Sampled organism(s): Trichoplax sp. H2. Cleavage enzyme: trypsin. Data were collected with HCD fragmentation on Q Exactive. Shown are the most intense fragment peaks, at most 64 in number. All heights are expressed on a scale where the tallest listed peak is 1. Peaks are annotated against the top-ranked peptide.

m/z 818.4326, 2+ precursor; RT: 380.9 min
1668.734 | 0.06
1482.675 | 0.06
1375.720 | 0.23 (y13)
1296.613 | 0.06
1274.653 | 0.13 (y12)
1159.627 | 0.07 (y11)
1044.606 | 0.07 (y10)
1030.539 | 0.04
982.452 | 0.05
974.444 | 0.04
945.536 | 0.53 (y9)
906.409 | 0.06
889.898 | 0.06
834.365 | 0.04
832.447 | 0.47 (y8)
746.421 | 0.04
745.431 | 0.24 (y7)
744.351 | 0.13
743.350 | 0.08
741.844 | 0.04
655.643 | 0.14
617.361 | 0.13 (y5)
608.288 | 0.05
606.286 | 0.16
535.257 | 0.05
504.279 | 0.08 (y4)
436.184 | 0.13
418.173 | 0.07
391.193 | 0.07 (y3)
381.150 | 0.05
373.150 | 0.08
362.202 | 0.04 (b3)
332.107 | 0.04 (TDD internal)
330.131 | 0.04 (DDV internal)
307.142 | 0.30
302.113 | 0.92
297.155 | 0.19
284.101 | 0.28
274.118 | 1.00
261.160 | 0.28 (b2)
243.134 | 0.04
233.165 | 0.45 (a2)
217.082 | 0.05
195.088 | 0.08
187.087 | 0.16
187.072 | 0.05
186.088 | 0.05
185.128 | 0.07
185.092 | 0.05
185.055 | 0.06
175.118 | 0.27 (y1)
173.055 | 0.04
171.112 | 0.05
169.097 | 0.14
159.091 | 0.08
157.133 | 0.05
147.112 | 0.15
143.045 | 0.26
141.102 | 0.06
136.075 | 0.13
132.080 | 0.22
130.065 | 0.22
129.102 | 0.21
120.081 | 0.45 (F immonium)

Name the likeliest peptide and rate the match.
{"LFTDDVLSGALLTDR": 0.99}
Probable co-eluting peptide: DWADPAQGQGEEFLYHAVEC[+57.0215]K (3+), giving 147.112 y1, 302.113 b2, 307.142 y2, 373.150 b3, 436.184 y3, 535.257 y4, 743.350 y6, 906.409 y7